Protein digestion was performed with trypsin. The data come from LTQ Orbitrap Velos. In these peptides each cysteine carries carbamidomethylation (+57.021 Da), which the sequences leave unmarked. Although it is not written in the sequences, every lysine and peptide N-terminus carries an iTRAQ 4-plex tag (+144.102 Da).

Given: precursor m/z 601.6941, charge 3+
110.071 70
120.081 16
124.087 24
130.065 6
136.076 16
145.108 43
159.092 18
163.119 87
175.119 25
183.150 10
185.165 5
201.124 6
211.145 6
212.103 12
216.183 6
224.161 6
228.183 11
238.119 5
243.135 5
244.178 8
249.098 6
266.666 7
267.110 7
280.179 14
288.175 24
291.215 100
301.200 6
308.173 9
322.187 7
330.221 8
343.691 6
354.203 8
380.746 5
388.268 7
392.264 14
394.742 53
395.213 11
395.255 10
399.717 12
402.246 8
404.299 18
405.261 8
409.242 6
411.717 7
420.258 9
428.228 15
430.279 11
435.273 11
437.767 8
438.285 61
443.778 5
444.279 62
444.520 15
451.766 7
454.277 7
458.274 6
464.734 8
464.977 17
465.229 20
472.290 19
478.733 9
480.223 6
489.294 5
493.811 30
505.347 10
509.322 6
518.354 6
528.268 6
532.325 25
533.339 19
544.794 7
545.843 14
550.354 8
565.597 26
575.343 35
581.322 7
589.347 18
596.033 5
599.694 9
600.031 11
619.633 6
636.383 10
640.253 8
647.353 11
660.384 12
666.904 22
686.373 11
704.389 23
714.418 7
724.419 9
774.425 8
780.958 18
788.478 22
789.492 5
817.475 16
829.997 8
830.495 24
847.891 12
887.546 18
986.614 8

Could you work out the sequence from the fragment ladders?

A neutral mass of 1802.060 Da follows from the precursor at m/z 601.6941 with charge 3+.

y series, C-terminal residue first, counted from water plus a proton (19.018):
y1 291.215: +272.197 = K(+144.10)
y2 438.285: +147.070 = F
y3 575.343: +137.058 = H
y4 704.389: +129.046 = E
y5 817.475: +113.086 = L/I
Between the last y ion and the whole peptide (MH+): 985.59 = a gap, not read here

The b ions, taken from the N-terminus, build up from a proton (1.007):
b(n) 788.478: +787.471 = a gap, not read here
b(n) 887.546: +99.068 = V
b(n) 986.614: +99.068 = V

The steps fix <787.471>VVLEHFK, where a mass stands for residues that they leave open. L stands for leucine or isoleucine, which have the same mass.

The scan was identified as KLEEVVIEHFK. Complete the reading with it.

- [iTRAQ4plex]-K[iTRAQ4plex]LEE: calculated 787.468, observed 787.471
The whole peptide comes to 1802.067 Da, against 1802.060 measured.

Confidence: confident
Labelled peaks:
291.215  y1 +K
438.285  y2 +F
575.343  y3 +H
288.175  y3^2+
704.389  y4 +E
817.475  y5 +I
409.242  y5^2+
330.221  b3^2+ +KLE
788.478  b4 +E
394.742  b4^2+
887.546  b5 +V
444.279  b5^2+
986.614  b6 +V
493.811  b6^2+
550.354  b7^2+ +I
686.373  y4-H2O
343.691  y4-H2O^2+
435.273  b5-H2O^2+
110.071  immonium H
120.081  immonium F
145.108  tag ion